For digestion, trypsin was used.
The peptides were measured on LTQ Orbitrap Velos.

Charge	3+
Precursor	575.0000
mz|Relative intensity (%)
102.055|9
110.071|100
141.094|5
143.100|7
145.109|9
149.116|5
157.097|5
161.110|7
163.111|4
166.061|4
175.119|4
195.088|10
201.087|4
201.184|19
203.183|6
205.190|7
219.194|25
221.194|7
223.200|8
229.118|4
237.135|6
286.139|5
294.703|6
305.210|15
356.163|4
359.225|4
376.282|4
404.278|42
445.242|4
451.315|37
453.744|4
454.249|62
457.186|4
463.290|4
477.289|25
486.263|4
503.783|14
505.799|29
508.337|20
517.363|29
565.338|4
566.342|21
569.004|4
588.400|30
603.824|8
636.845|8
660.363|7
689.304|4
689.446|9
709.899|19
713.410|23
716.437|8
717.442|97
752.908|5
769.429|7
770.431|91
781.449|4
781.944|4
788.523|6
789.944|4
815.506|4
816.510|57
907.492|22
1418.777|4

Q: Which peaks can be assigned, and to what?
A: 451.315 y1+ +K[+304.2054], 566.342 y2+ +D, 713.410 y3+ +F, 770.431 y4+ +G, 907.492 y5+ +H, 454.249 y5++, 503.783 y6++ +V, 603.824 y8++ +AE, 660.363 y9++ +I, 404.278 b1+ +[+304.2054]-V, 517.363 b2+ +I, 588.400 b3+ +A, 717.442 b4+ +E, 816.510 b5+ +V, 477.289 b6++ +H, 505.799 b7++ +G, 636.845 b9++ +FD, 445.242 y5-H2O++, 376.282 a1+, 689.446 a4+, 569.004 p-H2O+++, 195.088 int(HG), 201.087 int(AE), 229.118 int(EV), 237.135 int(VH), 102.055 immonium E, 110.071 immonium H, 305.210 intact tag

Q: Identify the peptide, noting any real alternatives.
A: [+304.2054]-VIAEVHGFDK[+304.2054]
Confidence: 0.99

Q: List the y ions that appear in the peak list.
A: y1, y2, y3, y4, y5, y6, y8 and y9.